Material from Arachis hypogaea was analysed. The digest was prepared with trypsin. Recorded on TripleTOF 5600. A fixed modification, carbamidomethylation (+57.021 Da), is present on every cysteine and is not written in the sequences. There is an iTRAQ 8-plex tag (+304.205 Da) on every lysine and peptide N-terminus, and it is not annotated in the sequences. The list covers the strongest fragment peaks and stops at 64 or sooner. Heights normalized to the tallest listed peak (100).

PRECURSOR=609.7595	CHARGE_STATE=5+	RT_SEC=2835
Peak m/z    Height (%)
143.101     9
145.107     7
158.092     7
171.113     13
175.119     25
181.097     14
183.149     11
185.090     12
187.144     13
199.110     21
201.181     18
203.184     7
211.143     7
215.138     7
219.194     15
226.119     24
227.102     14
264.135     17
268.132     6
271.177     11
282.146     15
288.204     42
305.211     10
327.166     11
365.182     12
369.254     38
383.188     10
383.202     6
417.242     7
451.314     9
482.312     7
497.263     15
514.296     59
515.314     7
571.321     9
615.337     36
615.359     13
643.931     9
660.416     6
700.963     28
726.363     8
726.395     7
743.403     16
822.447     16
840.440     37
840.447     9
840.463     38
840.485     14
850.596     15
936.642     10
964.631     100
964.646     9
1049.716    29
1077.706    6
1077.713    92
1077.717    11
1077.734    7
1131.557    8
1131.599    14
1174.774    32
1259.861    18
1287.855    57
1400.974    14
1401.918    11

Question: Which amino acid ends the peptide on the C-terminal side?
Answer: Arginine, R.

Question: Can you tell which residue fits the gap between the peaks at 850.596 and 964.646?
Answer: For a gap of 114.050, the match is asparagine (N), with residue mass 114.043.

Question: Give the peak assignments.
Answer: [(175.12, "y1 +R"), (288.20, "y2 +L"), (417.24, "y3 +E"), (514.30, "y4 +P"), (615.34, "y5 +T"), (743.40, "y6 +Q"), (840.46, "y7 +P"), (1131.60, "y10 +GSF"), (369.25, "b1(2+) +K"), (850.60, "b2 +L"), (964.65, "b3 +N"), (1077.72, "b4 +L"), (1174.77, "b5 +P"), (1287.86, "b6 +I"), (700.96, "b7(2+) +L"), (158.09, "y1-17"), (271.18, "y2-17"), (497.26, "y4-17"), (822.45, "y7-18"), (936.64, "a3"), (1259.86, "a6"), (171.11, "int IG"), (183.15, "int LP-28"), (187.14, "int TI-28"), (211.14, "int LP"), (215.14, "int TI"), (226.12, "int PQ"), (227.10, "int PE"), (327.17, "int PQT"), (305.21, "tag ion")]

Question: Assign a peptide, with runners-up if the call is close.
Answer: KLNLPILPTTTIGSFPQTPELR [0.99]

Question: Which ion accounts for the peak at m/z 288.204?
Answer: That's y2 at m/z 288.204, in other words the last 2 residues (LR), charge 1+.